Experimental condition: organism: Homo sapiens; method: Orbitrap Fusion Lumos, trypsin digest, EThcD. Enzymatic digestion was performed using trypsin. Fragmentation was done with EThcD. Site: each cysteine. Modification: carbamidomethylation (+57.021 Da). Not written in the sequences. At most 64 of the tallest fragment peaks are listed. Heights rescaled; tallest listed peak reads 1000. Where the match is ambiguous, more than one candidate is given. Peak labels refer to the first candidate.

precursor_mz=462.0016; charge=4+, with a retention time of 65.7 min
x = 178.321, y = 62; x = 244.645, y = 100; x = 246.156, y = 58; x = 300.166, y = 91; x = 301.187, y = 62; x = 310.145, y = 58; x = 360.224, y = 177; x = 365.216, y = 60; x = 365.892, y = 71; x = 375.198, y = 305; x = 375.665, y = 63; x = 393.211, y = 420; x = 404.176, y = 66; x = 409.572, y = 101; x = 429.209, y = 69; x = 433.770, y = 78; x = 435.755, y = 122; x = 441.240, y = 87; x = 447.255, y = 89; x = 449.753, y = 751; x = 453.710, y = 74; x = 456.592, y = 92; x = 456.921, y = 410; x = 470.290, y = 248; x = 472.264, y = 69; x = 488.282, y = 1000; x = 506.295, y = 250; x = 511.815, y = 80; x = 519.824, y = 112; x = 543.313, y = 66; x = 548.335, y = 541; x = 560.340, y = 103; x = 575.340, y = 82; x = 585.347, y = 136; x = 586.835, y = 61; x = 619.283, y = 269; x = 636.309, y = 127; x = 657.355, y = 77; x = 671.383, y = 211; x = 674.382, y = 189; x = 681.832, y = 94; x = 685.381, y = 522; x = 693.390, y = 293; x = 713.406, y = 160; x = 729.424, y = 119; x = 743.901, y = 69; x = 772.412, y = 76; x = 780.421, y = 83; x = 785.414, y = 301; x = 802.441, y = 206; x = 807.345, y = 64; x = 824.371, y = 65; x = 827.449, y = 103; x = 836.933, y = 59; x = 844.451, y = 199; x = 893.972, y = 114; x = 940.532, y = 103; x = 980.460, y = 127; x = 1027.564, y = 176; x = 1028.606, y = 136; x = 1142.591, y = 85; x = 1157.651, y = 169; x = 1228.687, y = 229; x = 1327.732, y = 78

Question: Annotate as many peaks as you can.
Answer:
470.290	y8^2
519.824	y9^2
548.335	y10^2
365.892	y10^3
409.572	y11^3
780.421	y14^2
433.770	z7^2
511.815	z9^2
743.901	z13^2
772.412	z14^2
836.933	z15^2
619.283	b5
310.145	b5^2
375.665	b6^2
807.345	b7
404.176	b7^2
453.710	b8^2
636.309	c5
824.371	c7
980.460	c9
681.832	c12^2
844.451	c15^2

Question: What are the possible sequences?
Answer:
1. REGFEMGVGRPEVIIR | high, 99%
Probable second peptide in the scan: KVDSLNQLLEAR (3+), giving y2 246.156, y3 375.198, y4 488.282, b5 543.313, b6 657.355, y6 729.424, b7 785.414